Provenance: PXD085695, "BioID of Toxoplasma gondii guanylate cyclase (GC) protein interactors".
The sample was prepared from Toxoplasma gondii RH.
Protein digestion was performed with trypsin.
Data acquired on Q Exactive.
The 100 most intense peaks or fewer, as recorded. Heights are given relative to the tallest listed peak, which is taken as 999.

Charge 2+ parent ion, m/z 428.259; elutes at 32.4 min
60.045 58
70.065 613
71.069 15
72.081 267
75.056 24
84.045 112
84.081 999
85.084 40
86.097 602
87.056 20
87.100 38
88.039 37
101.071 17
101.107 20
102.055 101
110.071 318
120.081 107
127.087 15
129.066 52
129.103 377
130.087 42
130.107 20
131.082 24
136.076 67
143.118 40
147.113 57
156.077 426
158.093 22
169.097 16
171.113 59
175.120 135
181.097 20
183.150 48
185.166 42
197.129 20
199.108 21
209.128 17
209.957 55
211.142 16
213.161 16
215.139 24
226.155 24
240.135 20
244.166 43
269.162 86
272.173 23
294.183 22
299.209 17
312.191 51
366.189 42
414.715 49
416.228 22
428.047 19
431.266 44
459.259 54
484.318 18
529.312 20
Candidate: KPTLFLH (confidence 98%)
Modifications: none; Molecular formula: C42H66N10O9; Calculated mass: 854.5014 Da; Explained intensity: 65%; Backbone bonds with an ion: 5 of 6; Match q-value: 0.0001
Fragment ions:
- 70.065: Imm-P
- 71.069: Imm-P isotope
- 84.081: Imm-K-17
- 85.084: Imm-K-17 isotope
- 86.097: Imm-L/I
- 87.100: Imm-L/I isotope
- 101.107: a1
- 110.071: Imm-H
- 120.081: Imm-F
- 156.077: y1
- 171.113: internal-PT-28
- 181.097: internal-PT-18
- 197.129: internal-TL-18
- 199.108: internal-PT
- 209.128: b2-17
- 215.139: internal-TL
- 226.155: b2
- 269.162: y2
- 294.183: b5^2
- 299.209: a3
- 312.191: internal-PTL
- 416.228: y3
- 459.259: internal-PTLF
- 529.312: y4